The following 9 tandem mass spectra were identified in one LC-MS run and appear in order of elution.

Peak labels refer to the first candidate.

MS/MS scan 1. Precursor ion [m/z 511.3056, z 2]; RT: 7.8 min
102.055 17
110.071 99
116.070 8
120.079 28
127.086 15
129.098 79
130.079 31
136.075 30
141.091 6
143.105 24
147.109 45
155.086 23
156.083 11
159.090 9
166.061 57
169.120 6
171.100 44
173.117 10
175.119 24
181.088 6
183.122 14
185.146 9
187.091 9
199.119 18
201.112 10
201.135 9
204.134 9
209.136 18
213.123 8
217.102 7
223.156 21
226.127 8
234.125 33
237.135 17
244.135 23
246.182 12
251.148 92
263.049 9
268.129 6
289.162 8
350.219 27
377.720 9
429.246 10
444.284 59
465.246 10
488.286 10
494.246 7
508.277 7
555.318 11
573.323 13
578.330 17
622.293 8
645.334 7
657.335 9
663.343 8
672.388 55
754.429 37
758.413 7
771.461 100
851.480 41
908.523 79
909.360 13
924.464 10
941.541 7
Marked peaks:
771.461 y7
110.071 imm(H)
251.148 b2
908.523 y8
444.284 y4
672.388 y6
754.429 y7-NH3
350.219 b3
223.156 a2
237.135 int HV
102.055 imm(E)
578.330 b5
573.323 y5
246.182 y2
555.318 y5-H2O
465.246 int HVVE
429.246 b8-H2O(2+)
377.720 y7-NH3(2+)
758.413 b7-H2O
Sequence: IHVVEPTVK (99%)
Formula: C47H80N12O13
Mass error: -0.1 ppm
Intensity explained: 47%
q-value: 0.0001

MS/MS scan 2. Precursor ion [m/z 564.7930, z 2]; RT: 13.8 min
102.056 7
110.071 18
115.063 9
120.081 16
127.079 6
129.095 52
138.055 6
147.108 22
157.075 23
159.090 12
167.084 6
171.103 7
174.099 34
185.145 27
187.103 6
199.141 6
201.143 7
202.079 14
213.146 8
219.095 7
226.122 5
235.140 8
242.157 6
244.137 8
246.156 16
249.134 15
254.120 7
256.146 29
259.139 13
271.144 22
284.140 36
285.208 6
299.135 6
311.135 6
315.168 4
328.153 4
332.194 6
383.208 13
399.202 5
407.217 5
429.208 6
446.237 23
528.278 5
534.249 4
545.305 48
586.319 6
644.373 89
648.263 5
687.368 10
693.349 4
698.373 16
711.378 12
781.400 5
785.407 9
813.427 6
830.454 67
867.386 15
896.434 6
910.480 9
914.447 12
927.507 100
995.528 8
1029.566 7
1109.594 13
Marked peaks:
927.507 y8
644.373 y6
830.454 y7
545.305 y5
284.140 int PW
256.146 int PW-CO
446.237 y4
383.208 int PWV
159.090 imm(W)
910.480 y8-NH3
299.135 b3
332.194 y3
813.427 y7-NH3
429.208 y4-NH3
528.278 y5-NH3
407.217 y7-NH3(2+)
399.202 int VNNA
315.168 y3-NH3
Sequence: NSPWVVNNAK (99%)
Formula: C50H77N15O15
Mass error: -0.8 ppm
Intensity explained: 47%
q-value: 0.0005

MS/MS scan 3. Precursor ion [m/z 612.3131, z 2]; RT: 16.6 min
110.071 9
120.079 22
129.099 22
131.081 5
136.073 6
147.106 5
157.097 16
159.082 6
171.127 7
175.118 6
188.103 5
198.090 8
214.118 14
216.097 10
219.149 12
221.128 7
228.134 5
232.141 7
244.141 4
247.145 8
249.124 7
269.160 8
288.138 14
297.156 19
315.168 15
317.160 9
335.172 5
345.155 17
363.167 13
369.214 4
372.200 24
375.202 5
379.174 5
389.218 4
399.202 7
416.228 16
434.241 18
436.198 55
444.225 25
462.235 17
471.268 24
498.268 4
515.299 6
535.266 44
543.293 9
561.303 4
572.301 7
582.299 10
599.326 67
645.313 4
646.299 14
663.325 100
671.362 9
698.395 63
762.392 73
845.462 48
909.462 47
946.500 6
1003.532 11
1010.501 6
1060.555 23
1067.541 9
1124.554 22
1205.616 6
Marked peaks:
663.325 y6
762.392 y7
599.326 y6-CH4SO
698.395 y7-CH4SO
436.198 y4
845.462 y8-CH4SO
909.462 y8
535.266 y5
444.225 b5-H2O
372.200 y4-CH4SO
471.268 y5-CH4SO
1060.555 y11-CH4SO
1124.554 y11
120.079 imm(F)
297.156 b4-H2O
434.241 a5
462.235 b5
157.097 b2
315.168 b4
646.299 y6-NH3
214.118 b3
363.167 int GGTF
219.149 int FV-CO
1003.532 y10-CH4SO
216.097 int GGT
543.293 b6-H2O
1067.541 y10
247.145 int FV
249.124 int TF
232.141 y2
221.128 int TF-CO
175.118 y1
1010.501 y9
228.134 int VQ
379.174 y3
375.202 int FVQ
561.303 b6
Sequence: VGGTFVQVGM(+15.99)GR (99%)
Formula: C52H86N16O16S
Mass error: -1.0 ppm
Intensity explained: 80%
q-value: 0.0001

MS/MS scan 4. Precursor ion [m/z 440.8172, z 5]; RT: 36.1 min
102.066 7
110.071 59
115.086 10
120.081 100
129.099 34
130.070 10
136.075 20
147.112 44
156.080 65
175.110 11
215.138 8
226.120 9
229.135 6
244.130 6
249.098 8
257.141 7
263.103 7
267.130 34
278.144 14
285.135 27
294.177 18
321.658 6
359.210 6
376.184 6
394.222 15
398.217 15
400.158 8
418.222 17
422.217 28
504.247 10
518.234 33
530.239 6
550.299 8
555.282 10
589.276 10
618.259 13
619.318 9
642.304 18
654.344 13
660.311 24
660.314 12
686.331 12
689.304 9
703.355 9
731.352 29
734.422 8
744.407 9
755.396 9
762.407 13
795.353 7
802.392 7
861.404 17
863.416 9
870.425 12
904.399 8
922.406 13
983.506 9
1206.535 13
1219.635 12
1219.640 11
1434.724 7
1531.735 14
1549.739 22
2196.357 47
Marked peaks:
120.081 imm(F)
110.071 imm(H)
1549.739 y13
136.075 imm(Y)
642.304 y5
418.222 y3
1531.735 y13-H2O
278.144 y4(2+)
1219.635 y10
870.425 y7
504.247 b4
555.282 y4
755.396 y6
226.120 b2-H2O
983.506 y8
1434.724 y12
321.658 y5(2+)
244.130 b2
Sequence: DKPYFDSQHVIDISHGWR (99%)
Formula: C100H142N28O29
Mass error: -0.1 ppm
Intensity explained: 33%
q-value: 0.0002

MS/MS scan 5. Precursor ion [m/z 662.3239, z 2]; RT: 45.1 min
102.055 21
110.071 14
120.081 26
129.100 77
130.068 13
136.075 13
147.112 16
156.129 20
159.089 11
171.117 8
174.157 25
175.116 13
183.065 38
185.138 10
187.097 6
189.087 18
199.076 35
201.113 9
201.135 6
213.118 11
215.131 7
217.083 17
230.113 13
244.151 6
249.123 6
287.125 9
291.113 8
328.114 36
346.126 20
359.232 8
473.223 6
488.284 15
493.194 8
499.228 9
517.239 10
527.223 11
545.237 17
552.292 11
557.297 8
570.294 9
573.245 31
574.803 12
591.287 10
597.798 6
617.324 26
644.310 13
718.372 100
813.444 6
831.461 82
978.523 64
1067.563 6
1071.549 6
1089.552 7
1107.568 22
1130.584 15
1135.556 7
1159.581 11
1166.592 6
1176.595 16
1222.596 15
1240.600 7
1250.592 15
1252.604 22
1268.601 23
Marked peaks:
718.372 y6
831.461 y7
978.523 y8
328.114 b3-H2O
120.081 imm(F)
617.324 y5
1107.568 y9
102.055 imm(E)
346.126 b3
189.087 a2
217.083 b2
488.284 y4
175.116 y1
493.194 b4
1089.552 y9-H2O
813.444 y7-H2O
473.223 int LTEE
Sequence: DTEFLTEELAR (99%)
Formula: C57H90N14O22
Mass error: -1.6 ppm
Intensity explained: 42%
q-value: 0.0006

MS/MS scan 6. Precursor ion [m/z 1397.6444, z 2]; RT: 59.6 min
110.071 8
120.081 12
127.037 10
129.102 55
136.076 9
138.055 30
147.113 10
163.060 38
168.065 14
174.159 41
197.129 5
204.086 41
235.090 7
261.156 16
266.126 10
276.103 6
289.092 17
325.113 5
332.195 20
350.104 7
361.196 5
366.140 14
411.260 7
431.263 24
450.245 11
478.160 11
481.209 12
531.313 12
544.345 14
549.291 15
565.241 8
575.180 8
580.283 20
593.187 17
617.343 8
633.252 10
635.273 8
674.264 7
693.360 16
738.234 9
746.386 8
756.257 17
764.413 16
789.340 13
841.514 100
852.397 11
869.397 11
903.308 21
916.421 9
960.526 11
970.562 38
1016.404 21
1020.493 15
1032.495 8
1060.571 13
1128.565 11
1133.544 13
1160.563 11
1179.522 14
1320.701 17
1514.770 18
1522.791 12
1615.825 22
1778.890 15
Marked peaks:
841.514 y8
129.102 y1-H2O
970.562 y9
431.263 y4
1615.825 y15
1016.404 b8
903.308 b7
332.195 y3
1514.770 y14
593.187 b5
756.257 b6
261.156 y2
1778.890 y16
544.345 y5
120.081 imm(F)
478.160 b4
147.113 y1
136.076 imm(Y)
738.234 b6-H2O
575.180 b5-H2O
411.260 int PSLI
350.104 b3
Sequence: DSM(+15.99)QDYFLYTDDNTVEPSLIVANK (99%)
Formula: C122H184N28O45S
Mass error: +1.8 ppm
Intensity explained: 45%
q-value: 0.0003

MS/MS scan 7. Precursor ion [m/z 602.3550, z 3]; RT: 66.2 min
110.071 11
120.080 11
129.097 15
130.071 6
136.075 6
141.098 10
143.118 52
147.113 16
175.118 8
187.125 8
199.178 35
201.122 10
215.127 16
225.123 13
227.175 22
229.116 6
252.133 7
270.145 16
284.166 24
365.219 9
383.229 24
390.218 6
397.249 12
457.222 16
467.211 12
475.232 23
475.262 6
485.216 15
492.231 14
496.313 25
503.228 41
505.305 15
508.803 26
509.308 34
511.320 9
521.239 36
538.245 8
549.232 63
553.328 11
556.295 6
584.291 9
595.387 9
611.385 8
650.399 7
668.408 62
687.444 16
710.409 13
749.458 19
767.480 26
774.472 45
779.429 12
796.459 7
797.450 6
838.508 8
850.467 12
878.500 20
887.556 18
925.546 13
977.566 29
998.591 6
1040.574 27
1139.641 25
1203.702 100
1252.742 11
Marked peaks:
668.408 y6
143.118 a2
1040.574 y10
767.480 y7
1139.641 y11
496.313 int PATLI
284.166 y2
383.229 int IPAT
749.458 y7-H2O
270.145 int PAT
147.113 y1
925.546 y9
397.249 y3
110.071 imm(H)
553.328 b6
1252.742 y12
838.508 y8
611.385 y5
252.133 int PAT-H2O
650.399 y6-H2O
Sequence: GIPATLIVDSAVGTIIHK (99%)
Formula: C82H141N21O24
Mass error: -1.5 ppm
Intensity explained: 33%
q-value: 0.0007

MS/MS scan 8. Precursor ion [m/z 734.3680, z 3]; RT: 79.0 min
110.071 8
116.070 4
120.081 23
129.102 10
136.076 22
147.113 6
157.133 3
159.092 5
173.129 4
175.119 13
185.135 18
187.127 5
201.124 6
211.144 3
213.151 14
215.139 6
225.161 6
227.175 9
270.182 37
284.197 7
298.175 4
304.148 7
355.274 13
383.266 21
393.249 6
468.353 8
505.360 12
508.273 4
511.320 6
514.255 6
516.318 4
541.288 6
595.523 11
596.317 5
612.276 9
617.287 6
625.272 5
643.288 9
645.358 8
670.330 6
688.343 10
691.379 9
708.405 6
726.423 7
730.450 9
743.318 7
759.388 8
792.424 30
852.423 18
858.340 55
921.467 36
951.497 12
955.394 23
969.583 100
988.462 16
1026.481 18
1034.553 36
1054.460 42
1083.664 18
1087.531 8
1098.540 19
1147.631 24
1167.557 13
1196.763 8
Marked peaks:
858.340 b7
1054.460 b9
1034.553 y8
921.467 y7
792.424 y6
1147.631 y9
955.394 b8
120.081 imm(F)
1167.557 b10
175.119 y1
612.276 b5
645.358 y5
743.318 b6
516.318 y4
Sequence: RNPEDMDPVILEFEELVR (99%)
Formula: C96H153N25O32S
Mass error: -0.6 ppm
Intensity explained: 36%
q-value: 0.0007

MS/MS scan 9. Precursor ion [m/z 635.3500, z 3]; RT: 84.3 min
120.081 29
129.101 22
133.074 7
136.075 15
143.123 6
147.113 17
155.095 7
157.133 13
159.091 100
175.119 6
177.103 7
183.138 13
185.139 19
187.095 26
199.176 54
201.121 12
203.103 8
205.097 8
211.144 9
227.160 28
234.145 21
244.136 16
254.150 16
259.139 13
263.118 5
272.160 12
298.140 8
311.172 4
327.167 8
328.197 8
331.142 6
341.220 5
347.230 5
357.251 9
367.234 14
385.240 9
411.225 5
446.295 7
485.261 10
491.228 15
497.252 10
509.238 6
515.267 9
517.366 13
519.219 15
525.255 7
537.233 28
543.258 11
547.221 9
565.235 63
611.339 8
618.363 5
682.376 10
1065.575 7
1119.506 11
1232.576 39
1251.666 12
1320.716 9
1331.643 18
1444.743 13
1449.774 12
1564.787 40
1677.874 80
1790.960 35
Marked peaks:
1677.874 y14
1564.787 y13
1790.960 y15
120.081 imm(F)
234.145 y2
147.113 y1
272.160 y5-H2O(2+)
1449.774 y12
1320.716 y11
446.295 y4
347.230 y3
Sequence: ILIDEVRDEIFDVISK (99%)
Formula: C86H142N20O28
Mass error: -1.1 ppm
Intensity explained: 25%
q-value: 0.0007

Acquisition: The proteins underwent trypsin digestion.